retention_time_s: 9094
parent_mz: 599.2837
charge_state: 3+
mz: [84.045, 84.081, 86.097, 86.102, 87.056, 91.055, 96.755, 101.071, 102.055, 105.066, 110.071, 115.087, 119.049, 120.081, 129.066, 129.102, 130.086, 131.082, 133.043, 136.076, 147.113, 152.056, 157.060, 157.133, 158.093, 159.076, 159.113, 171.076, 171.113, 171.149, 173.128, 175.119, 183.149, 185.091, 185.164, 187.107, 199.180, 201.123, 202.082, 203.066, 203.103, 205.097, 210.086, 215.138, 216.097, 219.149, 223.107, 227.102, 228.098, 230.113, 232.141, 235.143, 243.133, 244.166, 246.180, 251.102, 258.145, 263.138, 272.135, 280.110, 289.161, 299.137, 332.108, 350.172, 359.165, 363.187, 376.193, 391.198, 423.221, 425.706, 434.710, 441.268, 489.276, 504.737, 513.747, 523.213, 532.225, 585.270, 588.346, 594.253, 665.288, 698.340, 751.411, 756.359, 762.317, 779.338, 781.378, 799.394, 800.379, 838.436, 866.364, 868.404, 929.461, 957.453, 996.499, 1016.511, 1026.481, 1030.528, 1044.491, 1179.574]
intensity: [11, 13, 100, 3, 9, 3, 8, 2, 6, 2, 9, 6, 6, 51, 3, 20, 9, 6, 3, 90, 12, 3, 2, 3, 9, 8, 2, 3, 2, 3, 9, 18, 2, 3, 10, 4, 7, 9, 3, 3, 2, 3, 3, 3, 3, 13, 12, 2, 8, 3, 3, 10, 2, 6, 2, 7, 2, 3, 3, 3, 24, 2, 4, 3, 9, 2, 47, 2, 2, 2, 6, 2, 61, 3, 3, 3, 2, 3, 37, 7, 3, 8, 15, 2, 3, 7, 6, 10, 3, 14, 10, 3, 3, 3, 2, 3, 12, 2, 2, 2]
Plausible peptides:
- ISDESISVVSNAAC[Carbamidomethyl]SEK - high
Error: -0.7 ppm
Explained intensity: 26%
Backbone bonds with an ion: 9 of 16
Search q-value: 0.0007
Observed mass: 1794.829 Da
Ion assignments:
147.113 y1
363.187 y3
523.213 y4
594.253 y5
665.288 y6
779.338 y7
866.364 y8
201.123 b2
532.225 b5
129.102 y1-H2O
130.086 y1-NH3
258.145 y2-H2O
762.317 y7-NH3
173.128 a2
84.045 imm(E-H2O)
84.081 imm(K-NH3)
86.097 imm(L/I)
87.056 imm(N)
102.055 imm(E)
133.043 imm(C(cam))
Likely also present: SDRPELTSASYVISGGR/3 at m/z 598.97, with y1 175.119, b2 203.066, y2 232.141, y3 289.161, b3 359.165, y4 376.193, y5 489.276, y6 588.346, b6 698.340, y7 751.411, b7 799.394, y8 838.436, b10 1044.491

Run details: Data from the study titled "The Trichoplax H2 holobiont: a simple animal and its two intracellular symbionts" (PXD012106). Sample organism: Trichoplax sp. H2. The sample: material: whole animals. The proteins were cleaved with trypsin. The spectra come from Q Exactive, and fragmentation was by HCD.